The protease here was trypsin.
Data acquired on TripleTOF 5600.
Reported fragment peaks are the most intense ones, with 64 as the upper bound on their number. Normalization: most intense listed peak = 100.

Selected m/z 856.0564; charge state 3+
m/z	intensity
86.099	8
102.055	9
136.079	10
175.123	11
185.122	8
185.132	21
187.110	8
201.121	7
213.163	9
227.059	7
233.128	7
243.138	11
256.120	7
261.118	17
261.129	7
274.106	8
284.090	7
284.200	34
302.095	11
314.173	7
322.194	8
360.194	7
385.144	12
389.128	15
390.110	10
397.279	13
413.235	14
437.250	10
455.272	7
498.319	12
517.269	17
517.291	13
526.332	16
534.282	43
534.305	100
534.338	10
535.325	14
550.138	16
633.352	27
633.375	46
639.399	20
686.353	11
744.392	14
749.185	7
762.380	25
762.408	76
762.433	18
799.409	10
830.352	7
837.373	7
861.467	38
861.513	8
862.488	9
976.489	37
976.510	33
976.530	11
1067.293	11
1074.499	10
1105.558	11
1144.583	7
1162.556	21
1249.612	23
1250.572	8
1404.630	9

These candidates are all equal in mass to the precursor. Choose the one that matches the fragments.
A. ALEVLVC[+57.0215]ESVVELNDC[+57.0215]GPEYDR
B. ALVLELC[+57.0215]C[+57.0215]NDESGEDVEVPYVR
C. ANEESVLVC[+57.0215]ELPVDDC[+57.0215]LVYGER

Option B, ALVLELC[+57.0215]C[+57.0215]NDESGEDVEVPYVR.

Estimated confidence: very strong
Identified fragments: y3 at 437.25 | y4 at 534.31 | y5 at 633.38 | y6 at 762.41 | y7 at 861.47 | y8 at 976.51 | y9 at 1105.56 | y10 at 1162.56 | y11 at 1249.61 | b2 at 185.13 | b3 at 284.20 | b4 at 397.28 | b5 at 526.33 | b6 at 639.40 | b12 at 1404.63 | y4-NH3 at 517.27 | y6-H2O at 744.39 | y10-H2O at 1144.58 | internal-ESG at 274.11 | internal-VPY at 360.19 | internal-C[+57.0215]ND at 390.11 | internal-C[+57.0215]C[+57.0215]ND at 550.14 | immonium L/I at 86.10 | immonium E at 102.06 | immonium Y at 136.08